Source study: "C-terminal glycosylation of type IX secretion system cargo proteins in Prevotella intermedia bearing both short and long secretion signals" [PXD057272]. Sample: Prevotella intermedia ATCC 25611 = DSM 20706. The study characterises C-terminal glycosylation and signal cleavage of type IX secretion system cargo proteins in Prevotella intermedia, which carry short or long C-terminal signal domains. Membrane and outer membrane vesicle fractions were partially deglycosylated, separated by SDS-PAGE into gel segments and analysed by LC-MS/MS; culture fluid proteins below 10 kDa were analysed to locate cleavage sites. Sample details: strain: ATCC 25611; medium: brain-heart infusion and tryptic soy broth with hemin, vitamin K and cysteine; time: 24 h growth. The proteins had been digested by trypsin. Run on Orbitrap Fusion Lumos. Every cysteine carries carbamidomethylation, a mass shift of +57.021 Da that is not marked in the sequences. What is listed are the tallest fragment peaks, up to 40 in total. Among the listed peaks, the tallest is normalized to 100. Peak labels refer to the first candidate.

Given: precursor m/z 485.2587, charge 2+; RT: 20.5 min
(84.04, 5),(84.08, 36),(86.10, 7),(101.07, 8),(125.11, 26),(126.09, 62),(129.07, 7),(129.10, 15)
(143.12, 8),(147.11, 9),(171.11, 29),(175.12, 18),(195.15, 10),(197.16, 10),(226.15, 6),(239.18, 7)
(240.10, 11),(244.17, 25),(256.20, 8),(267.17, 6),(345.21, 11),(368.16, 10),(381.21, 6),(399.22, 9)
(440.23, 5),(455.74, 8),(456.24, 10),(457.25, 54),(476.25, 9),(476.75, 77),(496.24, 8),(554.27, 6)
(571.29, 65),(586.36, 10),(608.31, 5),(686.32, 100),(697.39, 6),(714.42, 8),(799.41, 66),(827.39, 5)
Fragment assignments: y1 +R 175.12; y4 +PAN 457.25; y5 +N 571.29; y6 +D 686.32; y7 +L 799.41; b1 +(ac)-K 171.11; b3 +LD 399.22; y4-NH3 440.23; y5-NH3 554.27; b2-NH3 267.17; b3-H2O 381.21; b4-NH3 496.24; a1 143.12; a2 256.20; prec-H2O²⁺ 476.25; prec-NH3²⁺ 476.75; imm K-NH3 84.08; imm L/I 86.10
Ranked matches:
  (ac)-KLDNPANR (prob. 90%)
Chemical formula: C40H68N14O14 | Calculated monoisotopic mass: 968.5039 Da | Intensity explained: 65%